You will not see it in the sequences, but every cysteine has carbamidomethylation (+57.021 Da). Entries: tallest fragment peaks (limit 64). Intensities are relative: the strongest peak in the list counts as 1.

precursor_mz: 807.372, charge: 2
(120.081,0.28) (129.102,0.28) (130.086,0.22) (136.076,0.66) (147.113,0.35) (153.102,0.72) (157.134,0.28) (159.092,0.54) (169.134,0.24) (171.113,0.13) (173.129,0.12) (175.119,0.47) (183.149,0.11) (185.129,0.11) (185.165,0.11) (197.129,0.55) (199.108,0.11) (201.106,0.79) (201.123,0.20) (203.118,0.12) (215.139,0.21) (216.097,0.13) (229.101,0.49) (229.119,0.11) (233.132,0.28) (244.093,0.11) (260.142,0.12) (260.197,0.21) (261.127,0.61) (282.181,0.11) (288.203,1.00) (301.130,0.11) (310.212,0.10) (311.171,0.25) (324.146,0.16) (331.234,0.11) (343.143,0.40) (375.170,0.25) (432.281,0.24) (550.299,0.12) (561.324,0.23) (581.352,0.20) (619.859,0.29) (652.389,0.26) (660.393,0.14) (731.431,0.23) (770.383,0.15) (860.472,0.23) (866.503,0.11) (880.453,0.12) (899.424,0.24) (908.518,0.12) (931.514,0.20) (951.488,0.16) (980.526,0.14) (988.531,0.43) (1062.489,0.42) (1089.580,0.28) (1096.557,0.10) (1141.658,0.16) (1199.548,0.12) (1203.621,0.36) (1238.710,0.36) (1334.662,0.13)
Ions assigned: 288.203 = y2, 136.076 = immonium Y, 159.092 = immonium W, 175.119 = y1, 1062.489 = y8, 120.081 = immonium F, 899.424 = y7, 201.123 = a2, 770.383 = y6, 1199.548 = y9, 229.119 = b2
Proposed peptide: EVWHYEFYGDLR - 99%
PTMs: none
Bonds covered: 7 of 11
Neutral mass: 1612.729 Da
Order taken from the database: E1-V2, F7-D10

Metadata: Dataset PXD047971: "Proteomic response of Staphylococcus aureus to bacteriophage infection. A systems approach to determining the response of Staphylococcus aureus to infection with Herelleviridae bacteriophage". The biological material was derived from Staphylococcus aureus. Proteins were proteolysed with trypsin. Spectrometer: Q Exactive HF.